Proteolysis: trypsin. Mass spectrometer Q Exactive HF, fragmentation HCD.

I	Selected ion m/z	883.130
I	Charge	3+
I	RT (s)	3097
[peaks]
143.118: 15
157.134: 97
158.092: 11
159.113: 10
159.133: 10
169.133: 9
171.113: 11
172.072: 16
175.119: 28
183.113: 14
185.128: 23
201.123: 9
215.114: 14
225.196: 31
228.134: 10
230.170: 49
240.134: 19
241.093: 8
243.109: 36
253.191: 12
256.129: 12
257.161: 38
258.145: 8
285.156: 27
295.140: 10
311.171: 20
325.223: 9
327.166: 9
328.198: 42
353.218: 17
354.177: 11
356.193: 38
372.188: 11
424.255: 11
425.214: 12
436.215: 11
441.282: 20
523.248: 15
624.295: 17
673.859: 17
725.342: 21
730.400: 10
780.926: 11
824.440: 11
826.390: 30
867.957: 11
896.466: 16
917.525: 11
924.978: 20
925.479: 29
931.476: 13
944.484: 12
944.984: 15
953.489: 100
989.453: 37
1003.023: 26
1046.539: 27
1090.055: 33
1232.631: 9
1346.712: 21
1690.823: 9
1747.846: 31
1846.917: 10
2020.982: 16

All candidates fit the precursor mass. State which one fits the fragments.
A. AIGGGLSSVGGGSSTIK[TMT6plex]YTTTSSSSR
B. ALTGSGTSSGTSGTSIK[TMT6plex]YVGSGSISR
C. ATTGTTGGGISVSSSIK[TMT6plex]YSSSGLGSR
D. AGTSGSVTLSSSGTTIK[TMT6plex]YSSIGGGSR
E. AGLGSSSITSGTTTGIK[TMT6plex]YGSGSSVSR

Candidate A: AIGGGLSSVGGGSSTIK[TMT6plex]YTTTSSSSR. Matched b and y ions by option: 21 for A, 3 for B, 1 for C, 1 for D and 1 for E.

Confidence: high
Matched peaks: y1 +R (175.119) | y4 +SSS (436.215) | y5 +S (523.248) | y6 +T (624.295) | y7 +T (725.342) | y8 +T (826.390) | y9 +Y (989.453) | y10 +K[TMT6plex] (1346.712) | y10(2+) (673.859) | y11(2+) +I (730.400) | y12(2+) +T (780.926) | y13(2+) +S (824.440) | y14(2+) +S (867.957) | y15(2+) +G (896.466) | y16(2+) +G (924.978) | y17(2+) +G (953.489) | y18(2+) +V (1003.023) | y19(2+) +S (1046.539) | y20(2+) +S (1090.055) | b2 +AI (185.128) | b5 +GGG (356.193) | y1-NH3 (158.092) | y17-H2O(2+) (944.484) | y17-NH3(2+) (944.984) | a2 (157.134) | a5 (328.198) | internal IG-CO (143.118) | internal IG (171.113) | internal GGG (172.072) | internal LS-H2O (183.113) | internal LS (201.123) | internal IGG (228.134) | internal GLS-H2O (240.134) | internal GLS (258.145) | internal IGGG (285.156) | whole tag (230.170) | y16(2+) isotope (925.479)